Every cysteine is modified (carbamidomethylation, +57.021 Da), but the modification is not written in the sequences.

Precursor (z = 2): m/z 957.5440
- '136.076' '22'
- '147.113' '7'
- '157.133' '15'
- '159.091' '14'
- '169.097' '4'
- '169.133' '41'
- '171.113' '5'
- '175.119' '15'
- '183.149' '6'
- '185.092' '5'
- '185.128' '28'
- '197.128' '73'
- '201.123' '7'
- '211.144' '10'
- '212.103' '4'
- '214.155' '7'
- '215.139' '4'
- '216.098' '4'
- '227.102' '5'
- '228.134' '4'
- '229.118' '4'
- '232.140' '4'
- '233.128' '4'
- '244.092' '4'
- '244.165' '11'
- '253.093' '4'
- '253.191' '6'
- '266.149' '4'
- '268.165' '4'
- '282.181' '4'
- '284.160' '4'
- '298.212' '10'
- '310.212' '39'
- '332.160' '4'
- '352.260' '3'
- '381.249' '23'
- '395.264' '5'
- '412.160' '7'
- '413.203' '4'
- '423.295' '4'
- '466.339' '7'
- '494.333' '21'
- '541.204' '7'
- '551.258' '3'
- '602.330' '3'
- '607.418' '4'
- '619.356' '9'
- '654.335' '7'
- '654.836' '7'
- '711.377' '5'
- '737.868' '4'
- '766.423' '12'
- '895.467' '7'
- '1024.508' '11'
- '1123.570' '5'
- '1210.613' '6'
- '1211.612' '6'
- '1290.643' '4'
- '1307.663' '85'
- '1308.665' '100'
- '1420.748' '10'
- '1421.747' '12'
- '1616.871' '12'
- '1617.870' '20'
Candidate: ALLPVLPSVEEFPYAIR (high, 99%)
Mods: none; Chemical formula: C92H144N20O24; Precursor mass error: +3.8 ppm; Share of listed intensity explained: 63%; Cleavages seen: 12 of 16; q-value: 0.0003; Source protein: Polyribonucleotide nucleotidyltransferase (pnp, A0A317G0C1); Order taken from the database: A1-L2, P13-I16
Peak assignments: y_1 175.119, y_5 619.356, y_6 766.423, y_7 895.467, y_8 1024.508, y_9 1123.570, y_10 1210.613, y_11 1307.663, y_11^2 654.335, y_12 1420.748, y_14 1616.871, b_2 185.128, b_3 298.212, b_4 395.264, b_5 494.333, b_6 607.418, y_5-17 602.330, y_11-17 1290.643, a_2 157.133, a_5 466.339, internal-PSV-18 266.149, internal-PSV 284.160, internal-LPV 310.212, internal-PYA 332.160, internal-PSVE 413.203, internal-LLPV 423.295, imm. Y 136.076, y_11^2 isotope 654.836, y_10 isotope 1211.612, y_11 isotope 1308.665, y_12 isotope 1421.747, y_14 isotope 1617.870

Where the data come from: The peptides result from digestion with trypsin. Precursors were fragmented using HCD; instrument: Q Exactive.